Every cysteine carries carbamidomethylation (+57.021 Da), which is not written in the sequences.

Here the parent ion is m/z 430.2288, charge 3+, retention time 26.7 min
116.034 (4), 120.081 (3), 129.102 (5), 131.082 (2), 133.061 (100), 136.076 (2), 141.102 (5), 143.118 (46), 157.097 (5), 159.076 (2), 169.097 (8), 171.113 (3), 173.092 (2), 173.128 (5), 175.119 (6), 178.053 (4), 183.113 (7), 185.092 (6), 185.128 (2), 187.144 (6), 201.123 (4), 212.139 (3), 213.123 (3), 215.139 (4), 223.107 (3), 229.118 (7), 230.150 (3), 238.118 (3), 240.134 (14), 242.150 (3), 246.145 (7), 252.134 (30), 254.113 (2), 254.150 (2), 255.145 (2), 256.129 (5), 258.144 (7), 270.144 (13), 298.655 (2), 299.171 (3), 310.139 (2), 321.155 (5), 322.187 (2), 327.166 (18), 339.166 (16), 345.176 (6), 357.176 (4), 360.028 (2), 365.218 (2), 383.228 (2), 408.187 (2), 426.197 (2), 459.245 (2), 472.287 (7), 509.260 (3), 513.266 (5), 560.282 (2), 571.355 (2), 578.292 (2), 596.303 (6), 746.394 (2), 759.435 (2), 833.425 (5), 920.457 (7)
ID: LSAPSSSTVHFR, probability 90%
Modified residues: none; Monoisotopic mass: 1287.6571 Da; Bonds covered: 8 of 11; Stretches of unproven order: L1-S2, S7-V9
Assigned peaks: 175.119 -> y1 +R; 322.187 -> y2 +F; 459.245 -> y3 +H; 746.394 -> y6 +STV; 833.425 -> y7 +S; 920.457 -> y8 +S; 509.260 -> y9^2 +P; 201.123 -> b2 +LS; 183.113 -> b2-18; 254.150 -> b3-18; 173.128 -> a2; 120.081 -> Imm-F

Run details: Organism of origin: Macrostomum lignano. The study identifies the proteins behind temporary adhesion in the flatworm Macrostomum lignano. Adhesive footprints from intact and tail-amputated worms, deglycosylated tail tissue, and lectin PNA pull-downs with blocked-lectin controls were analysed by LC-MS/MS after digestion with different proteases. Sample details: strain: DV1; material: adhesive footprints. Digestion: trypsin. Precursors were fragmented using HCD; instrument: Q Exactive.